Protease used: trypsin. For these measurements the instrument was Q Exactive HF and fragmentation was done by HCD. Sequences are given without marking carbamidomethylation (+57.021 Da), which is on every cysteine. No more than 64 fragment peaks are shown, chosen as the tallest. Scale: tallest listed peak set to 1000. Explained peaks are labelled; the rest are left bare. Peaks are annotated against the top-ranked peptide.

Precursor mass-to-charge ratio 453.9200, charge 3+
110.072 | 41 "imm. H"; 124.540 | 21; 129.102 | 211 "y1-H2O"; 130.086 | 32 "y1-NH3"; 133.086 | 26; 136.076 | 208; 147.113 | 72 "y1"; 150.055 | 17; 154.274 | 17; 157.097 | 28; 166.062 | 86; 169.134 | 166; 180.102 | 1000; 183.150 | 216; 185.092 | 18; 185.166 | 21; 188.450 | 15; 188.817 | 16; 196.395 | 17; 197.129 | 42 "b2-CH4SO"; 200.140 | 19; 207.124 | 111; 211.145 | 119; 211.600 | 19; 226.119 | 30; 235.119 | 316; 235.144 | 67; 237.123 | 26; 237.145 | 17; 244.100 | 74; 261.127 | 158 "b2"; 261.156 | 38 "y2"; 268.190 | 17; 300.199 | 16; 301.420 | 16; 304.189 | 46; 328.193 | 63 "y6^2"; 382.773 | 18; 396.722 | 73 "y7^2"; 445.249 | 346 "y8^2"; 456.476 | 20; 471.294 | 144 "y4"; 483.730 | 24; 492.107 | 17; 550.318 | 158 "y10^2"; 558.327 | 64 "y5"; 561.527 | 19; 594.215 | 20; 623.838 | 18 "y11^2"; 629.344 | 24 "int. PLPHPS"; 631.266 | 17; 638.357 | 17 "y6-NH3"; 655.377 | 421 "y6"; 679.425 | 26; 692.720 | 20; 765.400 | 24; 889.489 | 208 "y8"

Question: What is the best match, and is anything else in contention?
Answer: LM(ox)PLPHPSPLNK
Est. probability: 99%